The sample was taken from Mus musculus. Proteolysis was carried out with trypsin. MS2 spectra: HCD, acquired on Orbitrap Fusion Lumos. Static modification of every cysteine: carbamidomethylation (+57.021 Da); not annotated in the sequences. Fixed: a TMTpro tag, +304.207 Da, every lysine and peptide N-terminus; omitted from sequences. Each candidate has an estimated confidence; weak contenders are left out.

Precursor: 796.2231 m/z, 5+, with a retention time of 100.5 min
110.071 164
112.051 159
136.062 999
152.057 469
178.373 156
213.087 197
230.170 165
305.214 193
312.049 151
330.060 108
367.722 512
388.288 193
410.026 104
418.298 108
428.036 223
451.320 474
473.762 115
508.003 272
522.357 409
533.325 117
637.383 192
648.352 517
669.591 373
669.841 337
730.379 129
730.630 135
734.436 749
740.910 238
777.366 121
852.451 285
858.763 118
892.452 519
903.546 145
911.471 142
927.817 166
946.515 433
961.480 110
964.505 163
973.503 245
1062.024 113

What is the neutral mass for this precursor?
Using (m/z − 1.00728) × 5, the mass is 3976.079 Da.

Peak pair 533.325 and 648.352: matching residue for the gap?
A gap of 115.027 fits aspartate (D), residue mass 115.027.

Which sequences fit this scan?
IDDPTDSKPEDWDKPEHIPDPDAK 99%

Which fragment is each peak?
451.320 (y1 +K), 522.357 (y2 +A), 637.383 (y3 +D), 734.436 (y4 +P), 367.722 (y4²⁺), 946.515 (y6 +PD), 473.762 (y6²⁺), 418.298 (b1 +I), 533.325 (b2 +D), 648.352 (b3 +D), 961.480 (b6 +PTD), 740.910 (b8²⁺ +SK), 911.471 (b11²⁺ +PED), 1062.024 (b13²⁺ +WD), 852.451 (b14³⁺ +K), 927.817 (b16³⁺ +PE), 973.503 (b17³⁺ +H), 213.087 (int(DP)), 110.071 (imm(H)), 305.214 (intact tag)

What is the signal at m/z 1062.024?
m/z 1062.024 corresponds to b13²⁺, i.e. the first 13 residues (IDDPTDSKPEDWD), charge 2+.

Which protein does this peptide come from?
Calreticulin (Calr, P14211), residues 225 to 248.

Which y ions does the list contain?
y1, y2, y3, y4 and y6.